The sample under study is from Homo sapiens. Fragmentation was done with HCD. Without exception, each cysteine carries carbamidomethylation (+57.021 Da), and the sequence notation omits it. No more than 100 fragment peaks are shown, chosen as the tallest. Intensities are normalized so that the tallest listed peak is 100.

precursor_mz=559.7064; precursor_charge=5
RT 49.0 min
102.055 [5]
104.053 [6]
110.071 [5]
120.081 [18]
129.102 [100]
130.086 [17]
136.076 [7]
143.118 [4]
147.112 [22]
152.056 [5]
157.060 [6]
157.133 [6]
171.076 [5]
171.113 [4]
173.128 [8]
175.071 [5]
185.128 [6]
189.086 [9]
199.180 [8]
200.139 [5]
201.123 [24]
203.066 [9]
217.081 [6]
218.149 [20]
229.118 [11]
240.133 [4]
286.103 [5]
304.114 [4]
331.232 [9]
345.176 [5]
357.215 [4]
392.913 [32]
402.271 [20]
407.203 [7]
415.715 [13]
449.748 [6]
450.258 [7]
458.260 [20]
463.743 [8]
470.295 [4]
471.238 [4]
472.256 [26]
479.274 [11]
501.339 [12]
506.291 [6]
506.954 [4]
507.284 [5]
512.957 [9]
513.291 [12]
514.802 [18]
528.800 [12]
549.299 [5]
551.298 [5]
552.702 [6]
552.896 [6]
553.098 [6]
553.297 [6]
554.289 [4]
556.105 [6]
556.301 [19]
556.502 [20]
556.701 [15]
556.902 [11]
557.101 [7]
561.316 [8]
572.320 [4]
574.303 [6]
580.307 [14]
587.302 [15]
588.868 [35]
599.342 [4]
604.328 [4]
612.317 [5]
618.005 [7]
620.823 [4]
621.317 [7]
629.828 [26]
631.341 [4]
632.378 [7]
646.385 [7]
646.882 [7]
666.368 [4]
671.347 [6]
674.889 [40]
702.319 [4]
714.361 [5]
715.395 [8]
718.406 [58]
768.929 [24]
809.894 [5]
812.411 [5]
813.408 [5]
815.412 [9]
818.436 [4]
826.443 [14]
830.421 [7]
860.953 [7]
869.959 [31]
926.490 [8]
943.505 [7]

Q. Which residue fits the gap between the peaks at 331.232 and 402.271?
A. A residue mass of 71.037, that of alanine (A), matches the observed gap of 71.039.

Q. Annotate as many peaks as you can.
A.
m/z 102.055: Imm-E
m/z 104.053: Imm-M
m/z 120.081: Imm-F
m/z 129.102: y1-H2O+
m/z 130.086: y1-NH3+
m/z 143.118: VA-CO internal
m/z 147.112: y1+
m/z 157.133: AL-CO internal
m/z 171.076: TS-H2O internal
m/z 171.113: VA internal
m/z 175.071: SD-CO internal
m/z 185.128: AL internal
m/z 189.086: TS internal
m/z 200.139: y2-H2O+
m/z 201.123: y2-NH3+
m/z 203.066: SD internal
m/z 217.081: TD internal
m/z 218.149: y2+
m/z 229.118: DL internal
m/z 286.103: SDT-H2O internal
m/z 304.114: SDT internal
m/z 331.232: y3+
m/z 345.176: b3+
m/z 357.215: KDI internal
m/z 392.913: y10+++
m/z 402.271: y4+
m/z 407.203: b7-NH3++
m/z 415.715: b7++
m/z 450.258: y12+++
m/z 458.260: b4+
m/z 463.743: b8-NH3++
m/z 470.295: KDII internal
m/z 472.256: b8++
m/z 479.274: y13+++
m/z 501.339: y5+
m/z 512.957: y14+++
m/z 513.291: y14+++ iso1
m/z 528.800: b9++
m/z 551.298: y15+++
m/z 556.105: p-H2O^5
m/z 556.301: p-NH3^5
m/z 556.502: p-NH3^5 iso1
m/z 556.701: p-NH3^5 iso2
m/z 556.902: p-NH3^5 iso3
m/z 572.320: b10++
m/z 580.307: y16+++
m/z 587.302: b5+
m/z 588.868: y10++
m/z 618.005: y17+++
m/z 620.823: b11-H2O++
m/z 621.317: b11-NH3++
m/z 629.828: b11++
m/z 632.378: y6+
m/z 646.385: y11++
m/z 646.882: y11++ iso1
m/z 671.347: b12-H2O++
m/z 674.889: y12++
m/z 715.395: b6+
m/z 718.406: y13++
m/z 768.929: y14++
m/z 809.894: b15++
m/z 812.411: b7-H2O+
m/z 826.443: y15++
m/z 830.421: b7+
m/z 860.953: y16-H2O++
m/z 869.959: y16++
m/z 943.505: b8+

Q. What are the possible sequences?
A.
1. KTDLEKDIISDTSGDFRKLMVALAK, almost certain

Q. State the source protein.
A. Annexin A2 (ANXA2, P07355), residues 152 to 176 (not unique: other genes encoding it, 1).

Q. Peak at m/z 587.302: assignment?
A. m/z 587.302 is b5+: the first 5 residues (KTDLE), charge 1+.

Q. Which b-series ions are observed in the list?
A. b3, b4, b5, b6, b7, b8, b9, b10, b11 and b15.

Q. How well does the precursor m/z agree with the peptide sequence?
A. A theoretical m/z of 559.7062 puts the error at +0.4 ppm.